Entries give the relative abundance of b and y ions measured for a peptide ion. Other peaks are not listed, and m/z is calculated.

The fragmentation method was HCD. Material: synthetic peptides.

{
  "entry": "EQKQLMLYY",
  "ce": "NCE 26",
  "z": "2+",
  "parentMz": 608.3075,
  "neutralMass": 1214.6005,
  "mass_to_charge": [182.081, 345.145, 436.239, 458.229, 517.771, 758.387, 871.471, 958.507, 1034.534],
  "y": [100.0, 99.8, 6.0, 5.6, 19.8, 12.4, 34.2, 11.3, 22.1],
  "assignment": ["y1", "y2", "b7 2+", "y3", "b8 2+", "b6", "b7", "y7", "b8"]
}

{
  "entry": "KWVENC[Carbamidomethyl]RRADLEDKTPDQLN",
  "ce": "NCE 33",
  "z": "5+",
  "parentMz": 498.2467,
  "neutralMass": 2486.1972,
  "mass_to_charge": [133.061, 246.145, 315.182, 414.250, 439.216, 476.910, 519.925, 543.293, 558.267, 565.288, 586.283, 600.965, 634.648, 657.336, 658.320, 666.999, 705.341, 748.027, 779.383, 836.897, 900.944],
  "y": [100.0, 3.9, 1.6, 1.0, 10.7, 1.2, 2.0, 2.0, 9.8, 1.6, 3.0, 6.8, 8.1, 3.5, 6.4, 2.8, 5.7, 2.1, 1.9, 12.7, 2.9],
  "assignment": ["y1", "y2", "b2", "b3", "b10 3+", "b11 3+", "b12 3+", "b4", "b13 3+", "b8 2+", "y5", "b14 3+", "b15 3+", "b5", "b10 2+", "b16 3+", "b17 3+", "b18 3+", "b12 2+", "b13 2+", "b14 2+"]
}

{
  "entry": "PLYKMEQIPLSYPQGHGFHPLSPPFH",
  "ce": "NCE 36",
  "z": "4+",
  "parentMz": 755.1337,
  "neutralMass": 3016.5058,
  "mass_to_charge": [156.077, 211.144, 303.145, 360.187, 374.207, 397.713, 400.198, 445.726, 497.251, 502.302, 518.925, 550.794, 568.288, 584.283, 633.343, 636.817, 665.328, 672.336, 697.367, 729.357, 774.389, 777.884, 794.420, 859.415, 890.444, 902.931, 931.478, 959.473, 1003.528, 1008.000, 1078.547, 1135.568, 1272.627, 1329.649, 1554.760],
  "y": [64.7, 47.1, 10.8, 22.5, 13.4, 2.9, 23.5, 6.4, 100.0, 7.7, 3.6, 2.3, 1.4, 23.0, 6.4, 2.6, 6.6, 1.5, 4.0, 1.8, 1.3, 21.9, 28.9, 5.3, 25.0, 3.0, 4.8, 3.4, 19.1, 2.9, 1.6, 5.9, 2.5, 2.9, 1.6],
  "assignment": ["y1", "b2", "y2", "y9 3+", "b3", "y7 2+", "y3", "b7 2+", "y4", "b4", "y14 3+", "b9 2+", "y10 2+", "y5", "b5", "y11 2+", "y12 2+", "y18 3+", "y6", "y13 2+", "b20 3+", "y14 2+", "y7", "y15 2+", "b7", "y16 2+", "y8", "y17 2+", "b8", "y18 2+", "y9", "y10", "y11", "y12", "y14"]
}

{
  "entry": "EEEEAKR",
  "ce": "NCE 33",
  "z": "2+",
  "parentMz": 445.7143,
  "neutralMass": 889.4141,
  "mass_to_charge": [175.119, 259.092, 303.214, 316.672, 374.251, 503.294, 632.336, 761.379],
  "y": [100.0, 23.8, 21.8, 10.2, 52.0, 53.8, 88.2, 10.7],
  "assignment": ["y1", "b2", "y2", "y5 2+", "y3", "y4", "y5", "y6"]
}

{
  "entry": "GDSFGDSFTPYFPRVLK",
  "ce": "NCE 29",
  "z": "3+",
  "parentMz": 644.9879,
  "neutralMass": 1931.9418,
  "mass_to_charge": [147.113, 173.056, 260.088, 260.197, 306.713, 380.247, 407.156, 461.779, 464.178, 510.305, 515.366, 560.829, 612.419, 634.364, 677.880, 735.393, 759.488, 763.904, 837.438, 880.954, 922.551, 1019.604, 1120.651, 1267.720, 1526.800],
  "y": [7.1, 16.8, 27.0, 1.5, 1.4, 1.8, 10.2, 1.8, 2.8, 44.3, 1.1, 22.5, 27.0, 8.5, 22.6, 17.4, 14.6, 100.0, 22.7, 16.7, 9.7, 87.9, 15.7, 1.9, 1.1],
  "assignment": ["y1", "b2", "b3", "y2", "y5 2+", "y6 2+", "b4", "y7 2+", "b5", "y8 2+", "y4", "y9 2+", "y5", "y10 2+", "y11 2+", "y12 2+", "y6", "y13 2+", "y14 2+", "y15 2+", "y7", "y8", "y9", "y10", "y13"]
}

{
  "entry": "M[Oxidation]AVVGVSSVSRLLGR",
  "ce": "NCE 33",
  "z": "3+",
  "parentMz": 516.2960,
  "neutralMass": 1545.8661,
  "mass_to_charge": [175.119, 219.080, 232.140, 318.148, 345.224, 444.275, 458.309, 487.791, 537.325, 565.836, 615.370, 658.374, 664.904, 700.423, 974.574],
  "y": [6.1, 19.8, 1.7, 23.8, 1.6, 1.5, 2.9, 7.3, 5.9, 57.6, 100.0, 2.2, 42.8, 13.6, 1.1],
  "assignment": ["y1", "b2", "y2", "b3", "y3", "y8 2+", "y4", "y9 2+", "y10 2+", "y11 2+", "y12 2+", "b13 2+", "y13 2+", "y14 2+", "y9"]
}

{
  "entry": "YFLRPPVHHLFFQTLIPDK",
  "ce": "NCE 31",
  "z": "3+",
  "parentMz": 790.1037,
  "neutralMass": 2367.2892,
  "mass_to_charge": [147.113, 262.140, 311.139, 359.193, 472.277, 505.782, 574.312, 580.324, 630.854, 679.877, 686.408, 704.388, 777.922, 814.467, 841.951, 873.498, 892.475, 949.017, 961.535, 1005.559, 1010.557, 1108.604, 1147.616, 1221.688],
  "y": [20.0, 20.6, 1.9, 100.0, 8.8, 2.0, 22.9, 10.5, 15.0, 6.2, 1.3, 10.7, 6.8, 1.7, 8.7, 11.6, 5.9, 5.8, 2.8, 4.9, 34.6, 8.0, 4.6, 4.0],
  "assignment": ["y1", "y2", "b2", "y3", "y4", "b8 2+", "b9 2+", "b4", "b10 2+", "y11 2+", "y6", "b11 2+", "b12 2+", "y7", "b13 2+", "b7", "b14 2+", "b15 2+", "y8", "b16 2+", "b8", "y9", "b9", "y10"]
}

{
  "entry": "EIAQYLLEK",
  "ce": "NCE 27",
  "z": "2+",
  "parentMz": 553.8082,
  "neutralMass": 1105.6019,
  "mass_to_charge": [147.113, 243.134, 251.665, 276.155, 314.171, 389.239, 397.226, 432.745, 442.230, 489.287, 502.324, 605.293, 665.387, 718.377, 793.445, 831.461, 864.483, 960.504, 977.567],
  "y": [11.8, 21.2, 0.4, 15.7, 2.3, 24.2, 7.5, 13.2, 1.2, 2.0, 25.1, 1.7, 76.4, 3.7, 32.1, 0.9, 100.0, 0.3, 1.8],
  "assignment": ["y1", "b2", "y4 2+", "y2", "b3", "y3", "y6 2+", "y7 2+", "b4", "y8 2+", "y4", "b5", "y5", "b6", "y6", "b7", "y7", "b8", "y8"]
}

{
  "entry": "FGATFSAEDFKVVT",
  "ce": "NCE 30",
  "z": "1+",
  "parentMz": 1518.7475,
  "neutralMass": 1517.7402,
  "mass_to_charge": [377.182, 524.250, 593.366, 682.320, 926.389, 1073.457, 1201.552, 1300.621, 1399.689],
  "y": [9.6, 13.3, 12.7, 9.3, 53.8, 14.5, 29.4, 100.0, 50.8],
  "assignment": ["b4", "b5", "y5", "b7", "b9", "b10", "b11", "b12", "b13"]
}

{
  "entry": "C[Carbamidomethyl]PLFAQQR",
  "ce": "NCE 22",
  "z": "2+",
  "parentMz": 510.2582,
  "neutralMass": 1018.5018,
  "mass_to_charge": [175.119, 258.091, 371.175, 381.716, 430.243, 431.236, 502.273, 518.243, 589.280, 649.342, 762.426, 859.478],
  "y": [7.1, 5.8, 49.8, 13.2, 33.6, 12.8, 100.0, 20.6, 6.8, 64.9, 37.1, 4.1],
  "assignment": ["y1", "b2", "b3", "y6 2+", "y7 2+", "y3", "y4", "b4", "b5", "y5", "y6", "y7"]
}

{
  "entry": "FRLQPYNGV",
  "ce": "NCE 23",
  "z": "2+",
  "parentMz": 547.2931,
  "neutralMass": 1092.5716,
  "mass_to_charge": [118.086, 175.108, 289.151, 304.177, 321.690, 403.221, 417.261, 460.243, 488.754, 545.319, 549.267, 642.372, 805.436, 919.478, 976.500],
  "y": [4.5, 17.5, 11.7, 4.6, 4.1, 5.1, 3.4, 12.0, 20.7, 100.0, 48.1, 2.5, 24.5, 23.7, 10.3],
  "assignment": ["y1", "y2", "y3", "b2", "b5 2+", "b6 2+", "b3", "b7 2+", "b8 2+", "b4", "y5", "b5", "b6", "b7", "b8"]
}

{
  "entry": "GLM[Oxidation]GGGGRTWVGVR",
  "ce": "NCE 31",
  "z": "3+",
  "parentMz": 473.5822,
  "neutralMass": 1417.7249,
  "mass_to_charge": [171.113, 175.119, 215.642, 274.187, 318.148, 331.209, 375.170, 430.277, 437.256, 465.767, 494.278, 522.789, 551.299, 624.817, 717.404, 803.383],
  "y": [12.0, 7.2, 0.2, 0.4, 3.2, 7.4, 0.3, 4.2, 0.4, 1.3, 4.7, 14.2, 100.0, 40.6, 2.4, 0.2],
  "assignment": ["b2", "y1", "y4 2+", "y2", "b3", "y3", "b4", "y4", "y7 2+", "y8 2+", "y9 2+", "y10 2+", "y11 2+", "y12 2+", "y6", "b9"]
}